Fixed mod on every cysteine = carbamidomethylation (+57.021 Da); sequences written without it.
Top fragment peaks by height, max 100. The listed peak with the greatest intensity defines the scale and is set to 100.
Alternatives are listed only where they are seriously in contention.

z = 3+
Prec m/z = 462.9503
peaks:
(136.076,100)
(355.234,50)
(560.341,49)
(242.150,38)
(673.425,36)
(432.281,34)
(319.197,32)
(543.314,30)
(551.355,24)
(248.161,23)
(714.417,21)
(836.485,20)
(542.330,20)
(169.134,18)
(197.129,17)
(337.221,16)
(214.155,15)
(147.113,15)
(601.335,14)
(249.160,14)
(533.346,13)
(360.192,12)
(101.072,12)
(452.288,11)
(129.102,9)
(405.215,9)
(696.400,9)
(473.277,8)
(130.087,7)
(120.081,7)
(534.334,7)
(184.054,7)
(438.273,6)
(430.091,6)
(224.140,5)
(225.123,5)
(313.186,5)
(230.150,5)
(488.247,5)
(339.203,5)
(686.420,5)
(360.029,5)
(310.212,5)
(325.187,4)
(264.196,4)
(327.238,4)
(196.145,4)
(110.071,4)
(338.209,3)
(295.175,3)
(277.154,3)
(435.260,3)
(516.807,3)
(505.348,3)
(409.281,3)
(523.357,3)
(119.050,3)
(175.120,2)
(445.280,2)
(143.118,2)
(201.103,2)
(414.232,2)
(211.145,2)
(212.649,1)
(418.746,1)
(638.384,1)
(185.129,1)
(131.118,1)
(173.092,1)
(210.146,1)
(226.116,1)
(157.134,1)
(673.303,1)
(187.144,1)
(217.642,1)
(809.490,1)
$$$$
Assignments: 147.11 [y1]; 248.16 [y2]; 319.20 [y3]; 432.28 [y4]; 560.34 [y5]; 673.43 [y6]; 836.49 [y7]; 418.75 [y7^2+]; 516.81 [y9^2+]; 242.15 [b2]; 355.23 [b3]; 452.29 [b4]; 551.36 [b5]; 714.42 [b6]; 129.10 [y1-H2O]; 130.09 [y1-NH3]; 230.15 [y2-H2O]; 542.33 [y5-H2O]; 543.31 [y5-NH3]; 224.14 [b2-H2O]; 225.12 [b2-NH3]; 338.21 [b3-NH3]; 435.26 [b4-NH3]; 533.35 [b5-H2O]; 534.33 [b5-NH3]; 809.49 [b7-H2O]; 101.07 [a1]; 214.16 [a2]; 327.24 [a3]; 523.36 [a5]; 686.42 [a6]; 157.13 [internal IA-CO]; 169.13 [internal PV-CO]; 173.09 [internal AT]; 185.13 [internal IA]; 197.13 [internal PV]; 211.15 [internal LP]; 249.16 [internal YI-CO]; 277.15 [internal YI]; 310.21 [internal LPV]; 313.19 [internal QIA]; 360.19 [internal PVY]; 405.22 [internal YIQ]; 414.23 [internal QIAT]; 473.28 [internal LPVY]; 601.34 [internal PVYIQ]; 136.08 [imm(Y)]
Proposed sequence: QLLPVYIQIATK
Est. probability: 99%
PTMs: none
Precursor error: +0.6 ppm
Explained intensity: 87%
Bonds covered: 10 of 11
Order taken from the database: Q1-L2

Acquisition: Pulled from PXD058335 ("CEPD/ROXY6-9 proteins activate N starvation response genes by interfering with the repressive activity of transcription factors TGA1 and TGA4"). The specimen is from Arabidopsis thaliana. Conditions of this sample: strain: Col-0; material: root; treatment: biotin 150 µM, 1 h; extract: streptavidin pull-down of biotinylated proteins. Enzyme: trypsin. Measured on Q Exactive HF. These are deconvoluted peaks, so an ion of higher charge, the precursor included, can appear at its 1+ m/z.